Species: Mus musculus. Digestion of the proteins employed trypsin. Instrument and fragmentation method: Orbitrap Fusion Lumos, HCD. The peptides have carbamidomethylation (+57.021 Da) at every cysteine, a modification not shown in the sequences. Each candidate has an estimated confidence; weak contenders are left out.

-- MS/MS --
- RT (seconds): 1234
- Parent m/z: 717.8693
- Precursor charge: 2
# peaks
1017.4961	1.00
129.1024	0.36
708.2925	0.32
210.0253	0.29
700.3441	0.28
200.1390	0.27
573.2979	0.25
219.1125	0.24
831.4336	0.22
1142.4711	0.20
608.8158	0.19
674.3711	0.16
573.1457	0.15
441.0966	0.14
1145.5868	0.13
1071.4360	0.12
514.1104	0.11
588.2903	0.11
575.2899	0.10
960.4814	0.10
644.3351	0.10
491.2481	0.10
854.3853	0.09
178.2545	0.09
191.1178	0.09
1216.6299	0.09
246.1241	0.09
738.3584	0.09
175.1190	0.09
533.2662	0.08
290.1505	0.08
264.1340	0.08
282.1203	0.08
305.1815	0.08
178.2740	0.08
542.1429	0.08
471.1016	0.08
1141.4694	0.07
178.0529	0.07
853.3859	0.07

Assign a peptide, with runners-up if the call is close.
FAAKGEGQLSAAER
Confidence: 99%

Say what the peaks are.
y1 at 175.1190 | a2 at 191.1178 | AK internal at 200.1390 | b2 at 219.1125 | b3 at 290.1505 | y5 at 533.2662 | y11(2+) at 573.2979 | y12(2+) at 608.8158 | y13(2+) at 644.3351 | y8 at 831.4336 | y9 at 960.4814 | y10 at 1017.4961 | y11 at 1145.5868 | y12 at 1216.6299

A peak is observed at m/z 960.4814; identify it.
mz=960.4814; ion=y9; description=the last 9 residues (EGQLSAAER), charge 1+

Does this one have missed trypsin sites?
Cleavage was missed after K4, for a total of 1.

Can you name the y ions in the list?
y1, y5, y8, y9, y10, y11, y12 and y13.

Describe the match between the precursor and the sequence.
The theoretical value, m/z 717.8704, yields a relative error of -1.6 ppm.